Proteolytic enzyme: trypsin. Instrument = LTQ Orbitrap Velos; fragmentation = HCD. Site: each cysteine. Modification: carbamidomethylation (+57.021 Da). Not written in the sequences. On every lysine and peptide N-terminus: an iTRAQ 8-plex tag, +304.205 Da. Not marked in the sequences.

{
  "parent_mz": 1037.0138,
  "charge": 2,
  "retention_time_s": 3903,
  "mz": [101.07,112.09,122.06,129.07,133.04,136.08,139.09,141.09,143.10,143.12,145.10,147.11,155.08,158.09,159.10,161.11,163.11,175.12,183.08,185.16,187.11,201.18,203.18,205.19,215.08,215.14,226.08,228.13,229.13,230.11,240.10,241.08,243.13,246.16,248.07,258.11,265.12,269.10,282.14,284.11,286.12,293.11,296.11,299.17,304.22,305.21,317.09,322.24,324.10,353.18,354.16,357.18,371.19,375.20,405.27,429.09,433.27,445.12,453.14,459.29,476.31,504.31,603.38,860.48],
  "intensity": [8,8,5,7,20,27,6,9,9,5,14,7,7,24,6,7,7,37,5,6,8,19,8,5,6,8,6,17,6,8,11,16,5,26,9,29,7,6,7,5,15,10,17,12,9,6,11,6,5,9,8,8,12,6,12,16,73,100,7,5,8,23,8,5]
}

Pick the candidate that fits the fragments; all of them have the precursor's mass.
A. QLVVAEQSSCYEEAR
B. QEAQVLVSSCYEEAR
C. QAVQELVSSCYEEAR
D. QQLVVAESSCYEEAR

QAVQELVSSCYEEAR, listed as C. Matched b and y ions: 4 for A, 5 for B, 7 for C and 4 for D.

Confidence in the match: firm
Peak identities:
ion	m/z
immonium Q	101.07
immonium R-NH3	112.09
immonium C(cam)	133.04
immonium Y	136.08
y1-NH3+	158.09
y1+	175.12
y2-NH3+	229.13
y2+	246.16
int AVQ	299.17
cleaved tag	305.21
int QEL-H2O	353.18
int VQE	357.18
int QEL	371.19
y3+	375.20
a1+	405.27
b1+	433.27
int CYE	453.14
a2+	476.31
b2+	504.31
b3+	603.38
b5+	860.48